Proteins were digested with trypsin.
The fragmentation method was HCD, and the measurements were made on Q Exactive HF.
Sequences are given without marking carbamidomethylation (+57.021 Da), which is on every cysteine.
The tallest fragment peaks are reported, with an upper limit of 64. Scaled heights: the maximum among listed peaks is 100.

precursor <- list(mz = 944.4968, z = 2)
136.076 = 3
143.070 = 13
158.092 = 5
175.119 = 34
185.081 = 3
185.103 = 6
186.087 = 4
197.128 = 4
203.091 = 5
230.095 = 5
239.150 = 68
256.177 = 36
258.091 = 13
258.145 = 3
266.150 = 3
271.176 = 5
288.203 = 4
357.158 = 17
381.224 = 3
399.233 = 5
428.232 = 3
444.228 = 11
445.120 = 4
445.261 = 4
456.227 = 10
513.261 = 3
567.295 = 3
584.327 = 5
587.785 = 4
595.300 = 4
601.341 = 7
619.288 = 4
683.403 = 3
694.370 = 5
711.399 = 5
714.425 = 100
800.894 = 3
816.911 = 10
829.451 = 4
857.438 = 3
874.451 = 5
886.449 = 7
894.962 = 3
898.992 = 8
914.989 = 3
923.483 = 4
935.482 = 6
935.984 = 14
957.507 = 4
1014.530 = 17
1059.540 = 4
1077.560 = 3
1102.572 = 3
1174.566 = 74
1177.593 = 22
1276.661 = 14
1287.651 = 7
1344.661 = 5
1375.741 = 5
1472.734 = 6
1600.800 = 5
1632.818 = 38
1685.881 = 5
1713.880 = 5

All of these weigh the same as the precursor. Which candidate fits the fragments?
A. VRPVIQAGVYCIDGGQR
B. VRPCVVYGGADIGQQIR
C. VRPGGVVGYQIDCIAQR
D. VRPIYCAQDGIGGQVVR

VRPCVVYGGADIGQQIR (B). Compare the matched b and y ions: 7 for A, 27 for B, 7 for C and 7 for D.

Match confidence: very high, 99%
Peak assignments: 136.076 immonium Y, 158.092 y1-NH3, 175.119 y1, 186.087 internal GQ, 230.095 internal PC-CO, 239.150 b2-NH3, 256.177 b2, 258.091 internal PC, 271.176 y2-NH3, 288.203 y2, 357.158 internal PCV, 399.233 y3-NH3, 456.227 internal PCVV, 513.261 b4, 587.785 b11++, 595.300 b5-NH3, 601.341 y5, 619.288 internal PCVVY, 683.403 a6, 694.370 b6-NH3, 711.399 b6, 714.425 y6, 800.894 b15++, 816.911 y15++, 829.451 y7, 857.438 b16++, 874.451 b7, 886.449 y16-NH3++, 894.962 y16++, 935.482 prec-H2O++, 935.984 prec-NH3++, 957.507 y9, 1014.530 y10, 1059.540 b10, 1174.566 b11, 1177.593 y11, 1276.661 y12, 1287.651 b12, 1344.661 b13, 1375.741 y13, 1472.734 b14, 1600.800 b15, 1632.818 y15, 1685.881 a16, 1713.880 b16